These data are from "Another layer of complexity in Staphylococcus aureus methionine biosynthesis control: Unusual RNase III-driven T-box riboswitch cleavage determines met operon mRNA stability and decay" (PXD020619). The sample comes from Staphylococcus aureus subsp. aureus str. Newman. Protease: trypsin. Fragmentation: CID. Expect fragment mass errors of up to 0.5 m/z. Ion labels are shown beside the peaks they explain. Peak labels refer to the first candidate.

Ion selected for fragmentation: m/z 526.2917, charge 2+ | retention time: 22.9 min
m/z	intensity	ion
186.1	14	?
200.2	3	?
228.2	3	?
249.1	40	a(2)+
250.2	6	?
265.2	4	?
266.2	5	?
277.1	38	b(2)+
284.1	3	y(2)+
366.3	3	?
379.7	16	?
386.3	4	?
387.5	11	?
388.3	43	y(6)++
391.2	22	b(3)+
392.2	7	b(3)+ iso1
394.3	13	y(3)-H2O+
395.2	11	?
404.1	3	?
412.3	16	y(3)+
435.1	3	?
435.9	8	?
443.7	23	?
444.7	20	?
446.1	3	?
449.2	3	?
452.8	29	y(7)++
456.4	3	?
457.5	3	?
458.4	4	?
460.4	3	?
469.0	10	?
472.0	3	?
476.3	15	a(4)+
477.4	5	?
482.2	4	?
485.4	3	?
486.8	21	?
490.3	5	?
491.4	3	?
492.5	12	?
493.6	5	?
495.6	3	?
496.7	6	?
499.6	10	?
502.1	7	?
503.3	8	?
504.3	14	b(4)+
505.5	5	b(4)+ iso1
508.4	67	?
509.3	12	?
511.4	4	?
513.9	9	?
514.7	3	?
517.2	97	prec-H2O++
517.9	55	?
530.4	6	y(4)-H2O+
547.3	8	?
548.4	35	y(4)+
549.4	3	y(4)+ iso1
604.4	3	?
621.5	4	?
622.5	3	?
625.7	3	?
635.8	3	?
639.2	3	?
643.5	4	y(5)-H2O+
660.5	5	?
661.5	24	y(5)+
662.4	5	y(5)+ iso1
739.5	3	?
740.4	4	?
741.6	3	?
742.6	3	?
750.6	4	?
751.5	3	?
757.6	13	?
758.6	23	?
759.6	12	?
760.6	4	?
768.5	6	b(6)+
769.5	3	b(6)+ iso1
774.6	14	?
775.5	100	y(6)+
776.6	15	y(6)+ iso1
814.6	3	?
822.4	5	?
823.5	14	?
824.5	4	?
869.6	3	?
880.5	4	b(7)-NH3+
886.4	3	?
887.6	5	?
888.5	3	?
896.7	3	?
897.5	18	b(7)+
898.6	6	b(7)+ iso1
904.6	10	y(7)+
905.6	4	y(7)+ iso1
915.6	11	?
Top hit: FENLK(+8.01)QEK(+8.01), 99%
PTMs: a heavy SILAC label on K5 and a heavy SILAC label on K8
Elemental formula: C34[13C]12H74N8[15N]4O15
Calculated mass: 1050.5681 Da
Mass error: +0.7 ppm
Intensity explained: 50%
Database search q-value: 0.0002
Residues the ladder does not order: none